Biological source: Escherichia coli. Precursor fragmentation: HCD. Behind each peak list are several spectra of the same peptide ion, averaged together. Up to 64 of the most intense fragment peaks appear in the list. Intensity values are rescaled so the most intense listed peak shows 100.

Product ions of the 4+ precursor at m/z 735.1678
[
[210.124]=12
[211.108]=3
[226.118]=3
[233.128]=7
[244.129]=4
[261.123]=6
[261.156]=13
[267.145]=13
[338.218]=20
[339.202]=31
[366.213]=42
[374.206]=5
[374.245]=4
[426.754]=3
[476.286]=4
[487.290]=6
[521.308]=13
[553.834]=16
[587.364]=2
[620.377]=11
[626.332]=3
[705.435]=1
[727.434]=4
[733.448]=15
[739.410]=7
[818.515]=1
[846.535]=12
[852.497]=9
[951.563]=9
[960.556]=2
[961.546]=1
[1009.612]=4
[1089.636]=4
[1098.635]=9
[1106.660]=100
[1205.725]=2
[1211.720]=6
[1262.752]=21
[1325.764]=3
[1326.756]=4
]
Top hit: M[+15.9949]PQTREHILLGRQVGVPYIIVFLNK
Est. probability: 90%
Modifications: oxidation on M1
Elemental formula: C135H221N37O34S
Intensity explained: 50%
Backbone bonds with an ion: 7 of 24
Fragment assignments: y9 (1106.660) | y11 (1262.752) | y9²⁺ (553.834) | y2 (261.156) | y4 (521.308) | y5 (620.377) | internal PY-CO (233.128) | internal PY (261.123) | internal PYII (487.290) | internal PYI (374.206) | y8 (1009.612) | y9-NH3 (1089.636) | y2-NH3 (244.129) | internal PQ (226.118) | y10 (1205.725)